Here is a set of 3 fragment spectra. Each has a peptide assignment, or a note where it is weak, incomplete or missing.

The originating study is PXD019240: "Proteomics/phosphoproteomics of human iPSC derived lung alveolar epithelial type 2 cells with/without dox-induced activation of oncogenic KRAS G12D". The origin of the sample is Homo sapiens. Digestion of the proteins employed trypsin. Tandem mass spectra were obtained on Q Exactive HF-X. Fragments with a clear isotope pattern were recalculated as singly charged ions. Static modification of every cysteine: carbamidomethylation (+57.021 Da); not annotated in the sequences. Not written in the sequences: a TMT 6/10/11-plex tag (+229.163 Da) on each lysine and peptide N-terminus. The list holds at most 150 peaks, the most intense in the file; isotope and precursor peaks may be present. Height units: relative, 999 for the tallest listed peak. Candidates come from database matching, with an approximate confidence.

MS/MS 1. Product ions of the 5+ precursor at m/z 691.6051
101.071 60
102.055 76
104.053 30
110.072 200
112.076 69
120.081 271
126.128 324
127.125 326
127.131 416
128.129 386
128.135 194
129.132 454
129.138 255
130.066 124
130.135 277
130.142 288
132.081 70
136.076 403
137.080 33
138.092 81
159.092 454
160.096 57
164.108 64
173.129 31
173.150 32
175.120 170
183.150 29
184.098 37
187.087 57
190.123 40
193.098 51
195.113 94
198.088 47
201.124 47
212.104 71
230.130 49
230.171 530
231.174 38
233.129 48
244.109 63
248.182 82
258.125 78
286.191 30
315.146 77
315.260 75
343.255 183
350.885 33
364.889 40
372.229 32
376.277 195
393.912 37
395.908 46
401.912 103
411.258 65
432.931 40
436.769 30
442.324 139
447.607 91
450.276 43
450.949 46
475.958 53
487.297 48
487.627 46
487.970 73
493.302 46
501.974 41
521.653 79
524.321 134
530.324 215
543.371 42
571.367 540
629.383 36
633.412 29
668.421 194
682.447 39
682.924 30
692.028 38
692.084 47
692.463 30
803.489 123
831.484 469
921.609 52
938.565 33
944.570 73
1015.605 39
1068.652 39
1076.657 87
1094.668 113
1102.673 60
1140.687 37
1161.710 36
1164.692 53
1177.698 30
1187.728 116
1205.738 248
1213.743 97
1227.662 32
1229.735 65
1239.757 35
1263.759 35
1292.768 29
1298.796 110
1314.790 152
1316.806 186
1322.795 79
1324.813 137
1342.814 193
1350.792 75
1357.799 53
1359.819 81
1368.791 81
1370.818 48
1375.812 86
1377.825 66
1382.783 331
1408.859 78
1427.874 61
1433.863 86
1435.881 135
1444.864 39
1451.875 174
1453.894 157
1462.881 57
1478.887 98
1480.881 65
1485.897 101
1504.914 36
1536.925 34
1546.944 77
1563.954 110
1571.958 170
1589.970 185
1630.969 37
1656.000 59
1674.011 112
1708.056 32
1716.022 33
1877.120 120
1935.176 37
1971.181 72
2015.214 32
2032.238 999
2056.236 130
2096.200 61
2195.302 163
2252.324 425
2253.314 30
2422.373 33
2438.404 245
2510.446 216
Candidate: IVEPYIAWGYPNLKSVNELIYKR picked at isotope +1 (confidence 99%)
Backbone bonds with an ion: 17 of 22; Residues the ladder does not order: N12-L13, N17-E18, L19-K22
Fragment ions: 102.055 [imm E] | 126.128 [tag reporter] | 127.125 [tag reporter] | 127.131 [tag reporter] | 128.129 [tag reporter] | 128.135 [tag reporter] | 129.132 [tag reporter] | 129.138 [tag reporter] | 130.135 [tag reporter] | 130.142 [tag reporter] | 136.076 [imm Y] | 137.080 [imm Y iso1] | 159.092 [imm W] | 160.096 [imm W iso1] | 175.120 [y1] | 230.171 [whole tag] | 231.174 [whole tag iso1] | 315.146 [int AWG] | 315.260 [a1] | 343.255 [b1] | 442.324 [b2] | 543.371 [a3] | 571.367 [b3] | 668.421 [b4] | 682.447 [int PNLK] | 803.489 [a5] | 831.484 [b5] | 921.609 [y5] | 944.570 [b6] | 1015.605 [b7] | 1164.692 [y7] | 1263.759 [y8] | 1350.792 [y9] | 1708.056 [y10] | 1935.176 [y12] | 2015.214 [y13-NH3] | 2032.238 [y13] | 2195.302 [y14] | 2252.324 [y15] | 2253.314 [y15 iso1] | 2438.404 [y16]

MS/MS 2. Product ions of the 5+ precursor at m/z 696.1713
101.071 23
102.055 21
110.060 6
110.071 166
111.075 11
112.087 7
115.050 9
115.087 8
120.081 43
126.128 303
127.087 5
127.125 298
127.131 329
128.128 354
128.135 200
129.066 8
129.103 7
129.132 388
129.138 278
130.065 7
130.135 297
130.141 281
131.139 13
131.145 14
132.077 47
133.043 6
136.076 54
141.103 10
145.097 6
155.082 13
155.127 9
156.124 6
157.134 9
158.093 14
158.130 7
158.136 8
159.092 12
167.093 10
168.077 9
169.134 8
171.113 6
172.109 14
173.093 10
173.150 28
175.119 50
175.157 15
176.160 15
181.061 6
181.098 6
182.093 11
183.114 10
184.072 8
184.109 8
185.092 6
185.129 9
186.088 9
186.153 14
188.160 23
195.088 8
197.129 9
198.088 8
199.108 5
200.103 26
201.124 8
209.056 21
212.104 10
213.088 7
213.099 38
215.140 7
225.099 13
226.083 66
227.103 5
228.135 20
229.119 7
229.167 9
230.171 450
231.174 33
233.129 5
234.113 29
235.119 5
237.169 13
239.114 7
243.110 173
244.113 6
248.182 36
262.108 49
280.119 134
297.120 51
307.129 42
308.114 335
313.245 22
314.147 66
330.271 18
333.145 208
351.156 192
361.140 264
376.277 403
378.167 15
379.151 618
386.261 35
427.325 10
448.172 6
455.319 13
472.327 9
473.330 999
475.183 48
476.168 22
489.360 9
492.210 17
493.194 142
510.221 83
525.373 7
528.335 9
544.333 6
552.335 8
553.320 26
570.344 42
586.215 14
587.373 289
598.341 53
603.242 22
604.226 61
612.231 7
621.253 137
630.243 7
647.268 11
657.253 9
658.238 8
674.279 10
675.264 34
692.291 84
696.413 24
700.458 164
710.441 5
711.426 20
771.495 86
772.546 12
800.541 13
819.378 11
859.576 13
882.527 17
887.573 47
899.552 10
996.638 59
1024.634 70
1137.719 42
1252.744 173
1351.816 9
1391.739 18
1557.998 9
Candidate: NKVSHIDVITAEM(ox)AKDFVEDDTTHG picked at isotope +1 (confidence 65%)
Fragment ions: 102.055 [imm E] | 110.071 [imm H] | 111.075 [imm H iso1] | 120.081 [imm F] | 126.128 [tag reporter] | 127.125 [tag reporter] | 127.131 [tag reporter] | 128.128 [tag reporter] | 128.135 [tag reporter] | 129.132 [tag reporter] | 129.138 [tag reporter] | 130.135 [tag reporter] | 130.141 [tag reporter] | 131.139 [tag reporter] | 131.145 [tag reporter] | 195.088 [y2-H2O] | 213.099 [y2] | 230.171 [whole tag] | 231.174 [whole tag iso1] | 314.147 [y3] | 772.546 [a3] | 800.541 [b3] | 859.576 [a4] | 887.573 [b4] | 996.638 [a5] | 1024.634 [b5] | 1137.719 [b6] | 1252.744 [b7] | 1351.816 [b8]

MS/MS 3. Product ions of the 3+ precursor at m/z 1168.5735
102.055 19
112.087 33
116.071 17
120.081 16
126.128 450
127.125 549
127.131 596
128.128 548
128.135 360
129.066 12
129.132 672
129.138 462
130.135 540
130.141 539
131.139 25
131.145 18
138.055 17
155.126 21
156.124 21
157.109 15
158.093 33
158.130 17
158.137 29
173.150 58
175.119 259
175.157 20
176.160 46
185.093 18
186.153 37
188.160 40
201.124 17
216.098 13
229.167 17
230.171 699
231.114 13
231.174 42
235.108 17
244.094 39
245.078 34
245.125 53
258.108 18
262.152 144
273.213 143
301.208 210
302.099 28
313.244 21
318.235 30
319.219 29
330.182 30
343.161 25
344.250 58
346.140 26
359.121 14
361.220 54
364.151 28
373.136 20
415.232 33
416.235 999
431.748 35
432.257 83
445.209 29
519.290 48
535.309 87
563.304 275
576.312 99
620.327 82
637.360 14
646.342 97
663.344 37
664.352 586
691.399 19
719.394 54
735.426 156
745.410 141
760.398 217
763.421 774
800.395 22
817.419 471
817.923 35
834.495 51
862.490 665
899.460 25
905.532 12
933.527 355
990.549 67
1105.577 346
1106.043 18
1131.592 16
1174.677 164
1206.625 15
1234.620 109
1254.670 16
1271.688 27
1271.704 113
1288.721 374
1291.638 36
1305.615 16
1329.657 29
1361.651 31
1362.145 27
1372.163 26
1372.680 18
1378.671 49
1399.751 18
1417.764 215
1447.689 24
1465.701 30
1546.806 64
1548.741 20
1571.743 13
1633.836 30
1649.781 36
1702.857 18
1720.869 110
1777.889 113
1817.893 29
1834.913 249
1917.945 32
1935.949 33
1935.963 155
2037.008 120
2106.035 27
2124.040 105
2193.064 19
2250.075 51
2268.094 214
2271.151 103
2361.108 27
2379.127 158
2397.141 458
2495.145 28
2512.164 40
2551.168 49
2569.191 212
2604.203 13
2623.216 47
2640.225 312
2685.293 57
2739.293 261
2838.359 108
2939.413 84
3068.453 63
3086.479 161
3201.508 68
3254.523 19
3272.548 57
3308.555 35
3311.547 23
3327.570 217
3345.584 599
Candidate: ADFTVVAGDEGSSTTGGSSEENKGPSGSAVSR picked at isotope +2 (confidence 99%)
Backbone bonds with an ion: 31 of 31; Residues the ladder does not order: none
Fragment ions: 102.055 [imm E] | 112.087 [imm R-NH3] | 120.081 [imm F] | 126.128 [tag reporter] | 127.125 [tag reporter] | 127.131 [tag reporter] | 128.128 [tag reporter] | 128.135 [tag reporter] | 129.066 [int AG] | 129.132 [tag reporter] | 129.138 [tag reporter] | 130.135 [tag reporter] | 130.141 [tag reporter] | 131.139 [tag reporter] | 131.145 [tag reporter] | 157.109 [y1-H2O] | 158.093 [y1-NH3] | 175.119 [y1] | 185.093 [int PS] | 201.124 [int TV] | 216.098 [int TGG] | 230.171 [whole tag] | 231.174 [whole tag iso1] | 244.094 [int EN] | 245.078 [int DE] | 245.125 [y2-NH3] | 262.152 [y2] | 273.213 [a1] | 301.208 [b1] | 302.099 [int GDE] | 343.161 [int VAGD] | 346.140 [int DFT-H2O] | 359.121 [int GDEG] | 361.220 [y3] | 364.151 [int DFT] | 373.136 [int EEN] | 415.232 [y4-NH3] | 416.235 [b2] | 432.257 [y4] | 519.290 [y5] | 535.309 [a3] | 563.304 [b3] | 576.312 [y6] | 646.342 [b4-H2O] | 663.344 [y7] | 664.352 [b4] | 735.426 [a5] | 745.410 [b5-H2O] | 760.398 [y8] | 763.421 [b5] | 800.395 [y9-NH3] | 817.419 [y9] | 834.495 [a6] | 862.490 [b6] | 905.532 [a7] | 933.527 [b7] | 990.549 [b8] | 1105.577 [b9] | 1106.043 [y21++] | 1174.677 [y10] | 1206.625 [a10] | 1234.620 [b10] | 1271.688 [y11-NH3] | 1288.721 [y11] | 1291.638 [b11] | 1378.671 [b12] | 1399.751 [y12-H2O] | 1417.764 [y12] | 1447.689 [b13-H2O] | 1465.701 [b13] | 1546.806 [y13] | 1548.741 [b14-H2O] | 1633.836 [y14] | 1649.781 [b15-H2O] | 1702.857 [y15-H2O] | 1720.869 [y15] | 1777.889 [y16] | 1817.893 [y17-NH3] | 1834.913 [y17] | 1917.945 [y18-H2O] | 1935.963 [y18] | 2037.008 [y19] | 2106.035 [y20-H2O] | 2124.040 [y20] | 2193.064 [y21-H2O] | 2250.075 [y22-H2O] | 2268.094 [y22] | 2379.127 [y23-H2O] | 2397.141 [y23] | 2495.145 [y24-NH3] | 2512.164 [y24] | 2551.168 [y25-H2O] | 2569.191 [y25] | 2623.216 [y26-NH3] | 2640.225 [y26] | 2685.293 [b23] | 2739.293 [y27] | 2838.359 [y28] | 2939.413 [y29] | 3068.453 [y30-H2O] | 3086.479 [y30] | 3201.508 [y31] | 3327.570 [b31]